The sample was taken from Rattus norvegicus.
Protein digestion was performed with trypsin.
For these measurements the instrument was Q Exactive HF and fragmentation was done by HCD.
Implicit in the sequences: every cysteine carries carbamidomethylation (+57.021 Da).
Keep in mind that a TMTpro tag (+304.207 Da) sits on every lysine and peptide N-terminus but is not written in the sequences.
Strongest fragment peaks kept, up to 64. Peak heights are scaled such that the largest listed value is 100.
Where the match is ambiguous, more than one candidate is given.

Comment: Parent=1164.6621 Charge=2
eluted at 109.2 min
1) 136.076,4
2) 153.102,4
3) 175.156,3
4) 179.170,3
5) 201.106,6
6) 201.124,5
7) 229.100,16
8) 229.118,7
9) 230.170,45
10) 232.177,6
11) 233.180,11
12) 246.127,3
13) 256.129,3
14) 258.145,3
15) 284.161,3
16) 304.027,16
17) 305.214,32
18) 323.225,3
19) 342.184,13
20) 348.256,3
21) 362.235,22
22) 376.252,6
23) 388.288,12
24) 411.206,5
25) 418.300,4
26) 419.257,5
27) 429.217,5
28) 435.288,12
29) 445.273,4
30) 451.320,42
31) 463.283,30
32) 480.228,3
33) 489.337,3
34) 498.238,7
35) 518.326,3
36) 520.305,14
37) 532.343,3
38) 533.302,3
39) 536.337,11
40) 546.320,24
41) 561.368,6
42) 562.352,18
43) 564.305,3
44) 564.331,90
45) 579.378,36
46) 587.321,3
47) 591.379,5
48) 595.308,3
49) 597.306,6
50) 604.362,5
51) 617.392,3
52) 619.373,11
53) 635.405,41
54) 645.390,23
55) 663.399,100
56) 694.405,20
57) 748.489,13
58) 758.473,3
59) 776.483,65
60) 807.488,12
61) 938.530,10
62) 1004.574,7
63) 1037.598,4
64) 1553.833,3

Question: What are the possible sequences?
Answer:
1. GTTVLPMLSSVMLDQK (prob. 99%)

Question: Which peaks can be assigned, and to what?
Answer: b4 = 663.399, b3 = 564.331, b5 = 776.483, y1 = 451.320, a4 = 635.405, y2 = 579.378, whole tag = 305.214, b2 = 463.283, b3-H2O = 546.320, b4-H2O = 645.390, b1 = 362.235, y3 = 694.405, y2-NH3 = 562.352, int. PM = 229.100, int. LPM = 342.184, a5 = 748.489, y4 = 807.488, a2 = 435.288, a3 = 536.337, y5 = 938.530, int. LD = 229.118, b7 = 1004.574, y2-H2O = 561.368, int. PM-CO = 201.106, int. TV = 201.124, int. PMLS = 429.217, y6 = 1037.598, b2-H2O = 445.273, b5-H2O = 758.473

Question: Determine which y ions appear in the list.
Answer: y1, y2, y3, y4, y5 and y6.

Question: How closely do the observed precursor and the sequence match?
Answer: With a calculated m/z of 1164.6618, the error comes to +0.3 ppm.

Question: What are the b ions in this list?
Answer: b1, b2, b3, b4, b5 and b7.